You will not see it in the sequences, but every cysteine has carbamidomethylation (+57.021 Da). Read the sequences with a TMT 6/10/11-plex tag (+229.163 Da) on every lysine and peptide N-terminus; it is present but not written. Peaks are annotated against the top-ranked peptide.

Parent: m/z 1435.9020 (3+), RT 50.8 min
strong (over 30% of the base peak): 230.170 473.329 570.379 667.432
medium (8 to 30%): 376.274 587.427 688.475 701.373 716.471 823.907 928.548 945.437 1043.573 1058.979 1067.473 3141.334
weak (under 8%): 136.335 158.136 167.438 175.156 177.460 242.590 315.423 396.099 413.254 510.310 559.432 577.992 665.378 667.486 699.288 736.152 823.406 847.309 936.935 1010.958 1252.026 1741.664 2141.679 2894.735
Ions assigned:
376.274  y1
473.329  y2
570.379  y3
667.432  y4
587.427  b1
716.471  b2
928.548  b4
1043.573  b5
701.373  b8^2
823.406  b10^2
945.437  b12^2
1067.473  b14^2
936.935  b12-NH3^2
559.432  a1
688.475  a2
230.170  intact tag
Hits:
* KEPDDSRDEDEDEDES(ph)S(ph)EEDS(ph)EDEEPPPK (prob. 0.70)
Neutral mass: 4304.684 Da

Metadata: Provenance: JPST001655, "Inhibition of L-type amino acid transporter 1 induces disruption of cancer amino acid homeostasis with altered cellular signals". Biological source: Homo sapiens. Sample details: material: biliary tract cancer cells; strain: KKU-100; time: 30 min; extract: Fe(III)-IMAC phosphopeptide enrichment. Proteins were cut into peptides with trypsin. Tandem mass spectra were obtained on Q Exactive.